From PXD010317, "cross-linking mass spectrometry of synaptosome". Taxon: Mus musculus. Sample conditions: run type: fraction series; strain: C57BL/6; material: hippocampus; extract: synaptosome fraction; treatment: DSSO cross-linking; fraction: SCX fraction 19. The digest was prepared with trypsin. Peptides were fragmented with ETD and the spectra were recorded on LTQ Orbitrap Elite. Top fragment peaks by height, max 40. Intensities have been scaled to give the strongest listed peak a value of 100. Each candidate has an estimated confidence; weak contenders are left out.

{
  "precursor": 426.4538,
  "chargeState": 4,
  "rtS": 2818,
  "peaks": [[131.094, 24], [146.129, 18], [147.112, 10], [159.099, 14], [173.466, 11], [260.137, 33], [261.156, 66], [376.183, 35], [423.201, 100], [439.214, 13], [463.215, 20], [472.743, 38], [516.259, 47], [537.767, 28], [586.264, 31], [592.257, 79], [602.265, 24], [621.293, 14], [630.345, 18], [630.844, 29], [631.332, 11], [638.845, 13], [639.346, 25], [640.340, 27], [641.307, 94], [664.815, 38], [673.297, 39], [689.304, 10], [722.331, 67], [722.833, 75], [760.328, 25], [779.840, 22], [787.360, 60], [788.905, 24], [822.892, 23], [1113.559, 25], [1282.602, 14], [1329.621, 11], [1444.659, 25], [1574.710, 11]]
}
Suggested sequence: KDDSERPVSSYYEK [0.99]
Mods: none
Chemical formula: C73H111N19O28
Calculated monoisotopic mass: 1701.7846 Da
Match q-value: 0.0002
Taxon: Mus musculus
Measured neutral mass: 1701.786 Da
Fragment ions: 423.201 is z3, 641.307 is c11++, 592.257 is c5, 722.833 is c12++, 722.331 is z12++, 261.156 is c2, 787.360 is c13++, 516.259 is c9++, 673.297 is z5, 472.743 is c8++, 664.815 is z11++, 376.183 is c3, 260.137 is z2, 586.264 is z4, 760.328 is z6, 1444.659 is c12, 1113.559 is z9+H, 131.094 is z1, 779.840 is z13++, 463.215 is c4, 146.129 is c1, 147.112 is y1